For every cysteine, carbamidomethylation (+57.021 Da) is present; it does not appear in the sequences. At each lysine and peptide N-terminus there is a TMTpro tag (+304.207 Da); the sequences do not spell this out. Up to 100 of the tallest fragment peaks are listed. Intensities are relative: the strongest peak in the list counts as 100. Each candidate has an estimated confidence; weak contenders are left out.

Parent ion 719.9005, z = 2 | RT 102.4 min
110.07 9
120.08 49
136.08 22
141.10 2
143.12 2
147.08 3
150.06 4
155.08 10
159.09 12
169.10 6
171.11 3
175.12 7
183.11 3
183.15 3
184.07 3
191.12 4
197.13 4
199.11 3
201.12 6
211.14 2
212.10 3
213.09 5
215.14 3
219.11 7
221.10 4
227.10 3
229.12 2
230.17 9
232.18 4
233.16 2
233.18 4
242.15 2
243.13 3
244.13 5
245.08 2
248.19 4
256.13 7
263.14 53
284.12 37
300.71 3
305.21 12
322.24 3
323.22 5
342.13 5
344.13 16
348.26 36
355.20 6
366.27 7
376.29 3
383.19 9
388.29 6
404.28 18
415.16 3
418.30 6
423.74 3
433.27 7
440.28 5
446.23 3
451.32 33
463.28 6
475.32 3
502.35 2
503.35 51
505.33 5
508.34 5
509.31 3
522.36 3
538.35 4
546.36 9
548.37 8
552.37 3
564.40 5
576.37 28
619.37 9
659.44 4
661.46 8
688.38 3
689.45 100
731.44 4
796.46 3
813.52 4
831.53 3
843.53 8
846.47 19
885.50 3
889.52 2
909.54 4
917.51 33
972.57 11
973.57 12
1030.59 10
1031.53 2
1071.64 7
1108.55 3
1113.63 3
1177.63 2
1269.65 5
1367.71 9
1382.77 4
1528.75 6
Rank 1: GTLLPGEVFAM (0.99)
PTMs: only the fixed ones | Calculated mass: 1437.7862 Da | Mass error: +0.2 ppm | Protein match: Glycerophosphocholine phosphodiesterase GPCPD1 (Gpcpd1, Q80VJ4) | Protein positions: 12-22 | Organism: Rattus norvegicus | Neutral mass: 1437.786 Da
Annotated peaks: 689.45: b4, 120.08: F immonium, 284.12: int PGE, 576.37: b3, 973.57: b7 M+1, 305.21: tag ion, 972.57: b7, 383.19: int PGEV, 661.46: a4, 548.37: a3, 843.53: b6, 1071.64: b8, 463.28: b2, 150.06: y1, 221.10: y2

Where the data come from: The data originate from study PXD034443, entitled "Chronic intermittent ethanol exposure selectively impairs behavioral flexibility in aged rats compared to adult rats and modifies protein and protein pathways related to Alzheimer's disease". Organism(s): Rattus norvegicus. Conditions of this sample: material: hippocampus; time: aged (70 weeks old at start); tmt mix: ethanol gavage and water gavage rats; fraction: 7. The digesting enzyme was trypsin. The instrument in this experiment was Q Exactive HF.